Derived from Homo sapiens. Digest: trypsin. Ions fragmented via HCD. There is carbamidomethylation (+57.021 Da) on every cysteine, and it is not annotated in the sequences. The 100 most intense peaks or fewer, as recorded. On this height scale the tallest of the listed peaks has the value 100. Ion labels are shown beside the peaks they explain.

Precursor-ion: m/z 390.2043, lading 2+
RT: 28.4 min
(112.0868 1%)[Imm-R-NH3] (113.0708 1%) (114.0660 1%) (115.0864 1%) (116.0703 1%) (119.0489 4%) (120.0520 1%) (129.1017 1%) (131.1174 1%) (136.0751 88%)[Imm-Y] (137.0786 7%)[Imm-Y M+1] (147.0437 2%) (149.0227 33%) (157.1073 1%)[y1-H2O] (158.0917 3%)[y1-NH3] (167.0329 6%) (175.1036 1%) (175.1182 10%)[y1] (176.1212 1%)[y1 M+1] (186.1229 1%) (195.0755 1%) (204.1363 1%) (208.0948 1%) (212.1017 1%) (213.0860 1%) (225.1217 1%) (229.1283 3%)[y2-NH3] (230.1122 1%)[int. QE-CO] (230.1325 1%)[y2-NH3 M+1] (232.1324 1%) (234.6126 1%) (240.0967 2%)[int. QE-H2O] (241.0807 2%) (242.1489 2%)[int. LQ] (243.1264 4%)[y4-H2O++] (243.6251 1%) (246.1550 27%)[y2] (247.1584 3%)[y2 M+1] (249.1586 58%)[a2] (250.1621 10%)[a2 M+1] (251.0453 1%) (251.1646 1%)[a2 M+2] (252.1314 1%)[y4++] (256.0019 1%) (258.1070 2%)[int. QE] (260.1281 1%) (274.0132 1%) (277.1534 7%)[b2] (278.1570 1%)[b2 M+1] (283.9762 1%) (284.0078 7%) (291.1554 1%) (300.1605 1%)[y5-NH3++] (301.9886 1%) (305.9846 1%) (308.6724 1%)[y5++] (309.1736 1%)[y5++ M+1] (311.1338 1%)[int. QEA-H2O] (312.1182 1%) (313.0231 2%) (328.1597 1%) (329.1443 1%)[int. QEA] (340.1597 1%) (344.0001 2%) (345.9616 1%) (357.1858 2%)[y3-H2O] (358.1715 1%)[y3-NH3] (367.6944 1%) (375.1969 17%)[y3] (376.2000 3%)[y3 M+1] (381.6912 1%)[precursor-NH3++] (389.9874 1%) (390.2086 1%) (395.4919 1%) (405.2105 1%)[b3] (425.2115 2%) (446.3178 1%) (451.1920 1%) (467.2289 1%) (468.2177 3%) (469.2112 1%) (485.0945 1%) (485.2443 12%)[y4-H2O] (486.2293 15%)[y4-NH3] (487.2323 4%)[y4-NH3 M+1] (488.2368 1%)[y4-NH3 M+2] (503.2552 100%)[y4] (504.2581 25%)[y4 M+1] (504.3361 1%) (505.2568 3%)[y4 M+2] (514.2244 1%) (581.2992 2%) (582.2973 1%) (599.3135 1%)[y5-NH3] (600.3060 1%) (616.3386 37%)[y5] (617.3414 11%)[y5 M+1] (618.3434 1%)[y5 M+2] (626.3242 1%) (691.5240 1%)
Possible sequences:
* YLQEAR - very likely, 95%
Formula: C34H54N10O11; Monoisotopic mass: 778.3974 Da; Precursor mass error: -4.2 ppm; Intensity explained: 85%; Bonds covered: 5 of 5; Neutral mass: 778.394 Da